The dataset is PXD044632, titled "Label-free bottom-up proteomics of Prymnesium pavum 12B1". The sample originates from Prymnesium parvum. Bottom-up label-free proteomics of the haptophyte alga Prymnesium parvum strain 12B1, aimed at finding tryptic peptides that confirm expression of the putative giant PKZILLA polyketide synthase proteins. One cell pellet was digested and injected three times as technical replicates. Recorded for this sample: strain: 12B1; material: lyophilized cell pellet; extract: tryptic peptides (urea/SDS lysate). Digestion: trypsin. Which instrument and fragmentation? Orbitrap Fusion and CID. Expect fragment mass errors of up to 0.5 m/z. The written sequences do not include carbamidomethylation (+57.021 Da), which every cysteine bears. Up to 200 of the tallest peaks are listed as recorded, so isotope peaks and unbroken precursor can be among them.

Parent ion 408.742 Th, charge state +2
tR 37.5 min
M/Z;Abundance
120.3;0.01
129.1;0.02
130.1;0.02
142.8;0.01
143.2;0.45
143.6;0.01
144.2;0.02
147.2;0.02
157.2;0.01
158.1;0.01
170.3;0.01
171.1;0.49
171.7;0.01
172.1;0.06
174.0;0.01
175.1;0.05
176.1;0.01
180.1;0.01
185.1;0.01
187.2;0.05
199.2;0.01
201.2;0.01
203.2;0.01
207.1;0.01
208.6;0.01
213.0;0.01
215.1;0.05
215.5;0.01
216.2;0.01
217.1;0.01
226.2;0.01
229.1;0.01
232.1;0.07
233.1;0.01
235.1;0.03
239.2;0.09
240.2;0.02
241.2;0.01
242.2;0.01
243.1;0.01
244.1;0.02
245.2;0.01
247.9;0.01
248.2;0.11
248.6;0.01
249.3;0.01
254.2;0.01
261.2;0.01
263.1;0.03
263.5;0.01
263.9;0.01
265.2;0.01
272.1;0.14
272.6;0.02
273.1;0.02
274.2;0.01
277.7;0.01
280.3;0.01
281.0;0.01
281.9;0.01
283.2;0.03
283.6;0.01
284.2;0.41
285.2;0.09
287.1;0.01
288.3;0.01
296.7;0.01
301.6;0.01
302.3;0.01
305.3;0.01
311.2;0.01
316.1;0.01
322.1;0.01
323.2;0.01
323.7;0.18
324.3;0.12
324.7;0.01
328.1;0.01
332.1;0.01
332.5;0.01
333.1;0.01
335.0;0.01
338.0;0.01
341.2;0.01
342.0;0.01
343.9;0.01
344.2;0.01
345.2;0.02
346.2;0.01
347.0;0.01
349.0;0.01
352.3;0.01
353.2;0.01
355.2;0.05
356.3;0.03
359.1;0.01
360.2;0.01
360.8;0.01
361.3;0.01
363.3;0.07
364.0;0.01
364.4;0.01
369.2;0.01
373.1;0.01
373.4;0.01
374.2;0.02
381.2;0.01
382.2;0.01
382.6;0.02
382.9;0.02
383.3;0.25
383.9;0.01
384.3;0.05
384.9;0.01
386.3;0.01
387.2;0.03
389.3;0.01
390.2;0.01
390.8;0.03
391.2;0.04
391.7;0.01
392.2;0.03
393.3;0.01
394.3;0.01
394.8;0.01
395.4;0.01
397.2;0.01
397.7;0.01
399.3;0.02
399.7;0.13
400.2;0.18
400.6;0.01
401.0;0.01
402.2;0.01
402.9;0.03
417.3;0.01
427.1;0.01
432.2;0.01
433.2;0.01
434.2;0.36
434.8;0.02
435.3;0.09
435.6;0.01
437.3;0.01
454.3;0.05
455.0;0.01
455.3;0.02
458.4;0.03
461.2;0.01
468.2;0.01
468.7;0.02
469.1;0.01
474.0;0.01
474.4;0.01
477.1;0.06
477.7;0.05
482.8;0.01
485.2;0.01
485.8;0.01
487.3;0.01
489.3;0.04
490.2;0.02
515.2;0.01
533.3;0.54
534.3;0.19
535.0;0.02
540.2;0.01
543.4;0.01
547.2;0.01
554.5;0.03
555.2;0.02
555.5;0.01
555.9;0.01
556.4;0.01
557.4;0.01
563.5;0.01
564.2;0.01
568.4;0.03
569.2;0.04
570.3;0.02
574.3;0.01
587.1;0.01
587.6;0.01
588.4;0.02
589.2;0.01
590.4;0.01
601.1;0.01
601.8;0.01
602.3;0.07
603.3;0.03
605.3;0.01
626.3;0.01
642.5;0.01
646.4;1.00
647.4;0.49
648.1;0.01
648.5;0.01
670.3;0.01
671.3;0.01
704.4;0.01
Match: GILVADTK (moderate); else GLLVADTK (very weak)
Peak annotations for the first candidate: 143.2: a2, 171.1: b2, 248.2: y2, 284.2: b3, 323.7: y6^2, 363.3: y3, 383.3: b4, 399.7: precursor-18^2, 434.2: y4, 454.3: b5, 533.3: y5, 534.3: y5 M+1, 646.4: y6, 647.4: y6 M+1